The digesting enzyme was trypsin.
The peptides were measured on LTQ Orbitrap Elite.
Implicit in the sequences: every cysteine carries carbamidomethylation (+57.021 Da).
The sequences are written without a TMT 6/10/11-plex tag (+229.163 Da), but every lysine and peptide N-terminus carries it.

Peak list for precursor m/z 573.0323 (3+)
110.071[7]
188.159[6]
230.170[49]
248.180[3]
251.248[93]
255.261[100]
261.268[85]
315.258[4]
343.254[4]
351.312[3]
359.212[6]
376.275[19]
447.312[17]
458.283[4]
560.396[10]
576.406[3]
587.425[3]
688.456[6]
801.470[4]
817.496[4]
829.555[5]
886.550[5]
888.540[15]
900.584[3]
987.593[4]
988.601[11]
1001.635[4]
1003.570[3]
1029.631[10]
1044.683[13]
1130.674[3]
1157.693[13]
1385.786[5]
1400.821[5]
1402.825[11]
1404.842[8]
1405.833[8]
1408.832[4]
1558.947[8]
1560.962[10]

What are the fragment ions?
* 376.275 = y1
* 447.312 = y2
* 560.396 = y3
* 688.456 = y4
* 817.496 = y5
* 888.540 = y6
* 587.425 = b1
* 829.555 = b3
* 900.584 = b4
* 1029.631 = b5
* 1157.693 = b6
* 1001.635 = a5
* 230.170 = whole tag

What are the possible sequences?
KLEAEQIAK 99%

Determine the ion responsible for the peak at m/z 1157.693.
What appears at m/z 1157.693 is b6, namely the first 6 residues (KLEAEQ), charge 1+.

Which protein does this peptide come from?
DPY30 domain-containing protein (MGAL_10B061985, A0A8B6HE47), residues 75 to 83.

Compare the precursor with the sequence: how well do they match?
Using the theoretical m/z of 573.0324, one obtains an error of -0.2 ppm.

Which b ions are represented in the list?
b1, b3, b4, b5 and b6.